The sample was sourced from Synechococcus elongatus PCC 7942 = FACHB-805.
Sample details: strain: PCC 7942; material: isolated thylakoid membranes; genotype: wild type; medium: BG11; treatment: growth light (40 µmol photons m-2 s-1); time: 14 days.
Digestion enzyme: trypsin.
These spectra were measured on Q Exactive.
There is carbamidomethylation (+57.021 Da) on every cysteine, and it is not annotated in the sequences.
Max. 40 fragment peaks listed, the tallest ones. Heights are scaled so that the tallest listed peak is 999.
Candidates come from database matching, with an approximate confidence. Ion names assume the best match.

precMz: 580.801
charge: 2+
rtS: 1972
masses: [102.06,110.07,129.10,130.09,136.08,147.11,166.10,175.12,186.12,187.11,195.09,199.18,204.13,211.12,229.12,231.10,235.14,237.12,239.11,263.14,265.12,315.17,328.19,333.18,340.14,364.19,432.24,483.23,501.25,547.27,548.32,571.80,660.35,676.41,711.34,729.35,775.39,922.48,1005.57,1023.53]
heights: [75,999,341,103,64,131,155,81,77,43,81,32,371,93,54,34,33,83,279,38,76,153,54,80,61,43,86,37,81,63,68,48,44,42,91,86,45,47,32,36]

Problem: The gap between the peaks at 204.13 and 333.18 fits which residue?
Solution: The peaks are 129.05 apart, matching glutamate (E) with residue mass 129.04.

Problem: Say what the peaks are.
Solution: 147.11 -> y_1 +K, 204.13 -> y_2 +G, 333.18 -> y_3 +E, 432.24 -> y_4 +V, 547.27 -> y_5 +D, 660.35 -> y_6 +I, 922.48 -> y_8 +YV, 1023.53 -> y_9 +T, 239.11 -> b_2 +HT, 501.25 -> b_4 +YV, 729.35 -> b_6 +ID, 129.10 -> y_1-H2O, 130.09 -> y_1-NH3, 186.12 -> y_2-H2O, 187.11 -> y_2-NH3, 315.17 -> y_3-H2O, 483.23 -> b_4-H2O, 711.34 -> b_6-H2O, 211.12 -> a_2, 571.80 -> precursor-H2O^2, 229.12 -> ID internal, 235.14 -> YV-CO internal, 237.12 -> TY-CO internal, 263.14 -> YV internal, 265.12 -> TY internal, 328.19 -> VID internal, 364.19 -> TYV internal, 102.06 -> imm. E, 110.07 -> imm. H, 136.08 -> imm. Y

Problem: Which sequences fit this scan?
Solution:
1) HTYVIDVEGK	99%

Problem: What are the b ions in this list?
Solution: b2, b4 and b6.

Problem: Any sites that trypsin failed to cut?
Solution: Zero missed sites.